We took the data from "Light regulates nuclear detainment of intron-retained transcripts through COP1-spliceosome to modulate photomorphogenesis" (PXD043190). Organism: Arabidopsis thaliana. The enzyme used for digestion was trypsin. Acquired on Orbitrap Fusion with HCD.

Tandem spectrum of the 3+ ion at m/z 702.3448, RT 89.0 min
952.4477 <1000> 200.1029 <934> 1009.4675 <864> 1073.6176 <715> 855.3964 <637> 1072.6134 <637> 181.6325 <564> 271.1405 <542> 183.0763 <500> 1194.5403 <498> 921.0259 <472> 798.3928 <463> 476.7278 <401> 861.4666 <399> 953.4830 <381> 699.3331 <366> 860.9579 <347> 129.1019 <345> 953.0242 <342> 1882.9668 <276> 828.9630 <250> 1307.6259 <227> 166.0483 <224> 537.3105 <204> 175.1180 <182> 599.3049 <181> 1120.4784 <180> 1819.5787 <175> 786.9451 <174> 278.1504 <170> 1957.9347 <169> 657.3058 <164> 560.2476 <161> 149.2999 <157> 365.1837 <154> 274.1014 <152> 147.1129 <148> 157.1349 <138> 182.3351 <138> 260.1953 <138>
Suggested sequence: AQAEIDAVLGQGPPTYESMK 99%
Elemental formula: C91H145N23O32S | Error: -1.0 ppm | Share of listed intensity explained: 55% | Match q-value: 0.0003 | Measured neutral mass: 2104.013 Da
Fragment annotation:
y1-H2O: 129.10
y1: 147.11
b2-NH3: 183.08
b2: 200.10
b3: 271.14
y2: 278.15
y3: 365.18
y8++: 476.73
b7: 699.33
b8: 798.39
y7: 855.40
y8: 952.45
y18++: 953.48
y9: 1009.47
y10-NH3: 1120.48
y11: 1194.54
y12: 1307.63